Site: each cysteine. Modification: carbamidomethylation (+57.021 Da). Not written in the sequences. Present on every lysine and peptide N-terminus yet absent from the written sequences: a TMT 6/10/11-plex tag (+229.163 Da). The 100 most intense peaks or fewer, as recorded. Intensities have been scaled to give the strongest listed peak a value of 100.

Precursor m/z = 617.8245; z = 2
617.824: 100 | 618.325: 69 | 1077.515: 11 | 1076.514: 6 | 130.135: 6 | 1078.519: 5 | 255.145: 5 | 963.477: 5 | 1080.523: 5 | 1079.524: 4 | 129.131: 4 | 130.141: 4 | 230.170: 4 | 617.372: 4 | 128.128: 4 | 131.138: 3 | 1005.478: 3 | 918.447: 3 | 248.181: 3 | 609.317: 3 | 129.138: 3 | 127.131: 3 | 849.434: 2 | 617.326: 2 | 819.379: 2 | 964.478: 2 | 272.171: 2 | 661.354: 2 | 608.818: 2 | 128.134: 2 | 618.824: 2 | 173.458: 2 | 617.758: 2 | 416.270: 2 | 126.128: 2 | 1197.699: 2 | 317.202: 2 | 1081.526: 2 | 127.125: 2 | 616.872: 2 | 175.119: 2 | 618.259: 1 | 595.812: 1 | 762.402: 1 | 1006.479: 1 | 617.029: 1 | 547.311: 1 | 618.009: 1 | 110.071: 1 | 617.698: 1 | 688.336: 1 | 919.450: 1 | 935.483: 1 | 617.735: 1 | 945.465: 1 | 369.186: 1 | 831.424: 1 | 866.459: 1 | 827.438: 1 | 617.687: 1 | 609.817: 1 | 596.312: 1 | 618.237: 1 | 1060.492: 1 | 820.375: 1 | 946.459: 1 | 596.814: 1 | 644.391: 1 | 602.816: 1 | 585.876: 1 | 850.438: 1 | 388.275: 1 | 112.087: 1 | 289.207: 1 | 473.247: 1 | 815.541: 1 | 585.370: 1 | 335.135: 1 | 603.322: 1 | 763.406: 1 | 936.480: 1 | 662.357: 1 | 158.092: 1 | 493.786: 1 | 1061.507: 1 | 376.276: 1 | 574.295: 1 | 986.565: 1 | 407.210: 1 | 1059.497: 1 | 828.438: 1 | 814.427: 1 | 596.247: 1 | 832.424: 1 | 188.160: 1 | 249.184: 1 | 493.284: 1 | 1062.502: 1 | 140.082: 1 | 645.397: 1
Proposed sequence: SVMNTSNPR
P(correct): 99%
Next best: none
Elemental formula: C47[13C]4H88N15[15N]O17S
Monoisotopic mass: 1233.6339 Da
Precursor mass error: +0.5 ppm
Share of listed intensity explained: 55%
Source protein: Probable phospholipid-transporting ATPase IIA (ATP9A, O75110)
Location: 282-290
Protein's organism: Homo sapiens
Measured neutral mass: 1233.634 Da
Order not shown by the fragments: none
Fragment annotation: 617.824 [parent++], 130.135 [tag reporter], 255.145 [y2-NH3], 963.477 [b7], 129.131 [tag reporter], 130.141 [tag reporter], 230.170 [whole tag], 128.128 [tag reporter], 131.138 [tag reporter], 918.447 [y8], 609.317 [parent-NH3++], 129.138 [tag reporter], 127.131 [tag reporter], 849.434 [b6], 819.379 [y7], 964.478 [b7 13C], 272.171 [y2], 661.354 [b4], 608.818 [parent-H2O++], 128.134 [tag reporter], 416.270 [b2], 126.128 [tag reporter], 317.202 [b1], 127.125 [tag reporter], 175.119 [y1], 762.402 [b5], 547.311 [b3], 688.336 [y6], 919.450 [y8 13C], 935.483 [a7], 945.465 [b7-H2O], 369.186 [y3-NH3], 831.424 [b6-H2O], 609.817 [parent-NH3++ 13C], 820.375 [y7 13C], 850.438 [b6 13C], 388.275 [a2], 112.087 [imm. R-NH3], 289.207 [a1], 473.247 [y4], 763.406 [b5 13C], 936.480 [a7 13C], 662.357 [b4 13C], 158.092 [y1-NH3], 574.295 [y5], 832.424 [b6-H2O 13C]

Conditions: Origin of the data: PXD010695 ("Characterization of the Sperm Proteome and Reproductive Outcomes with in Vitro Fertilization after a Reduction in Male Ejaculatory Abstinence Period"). Sample: Homo sapiens. Recorded for this sample: material: sperm from semen; clinical group: normal. Proteins were digested with trypsin. Instrument: Orbitrap Fusion, HCD.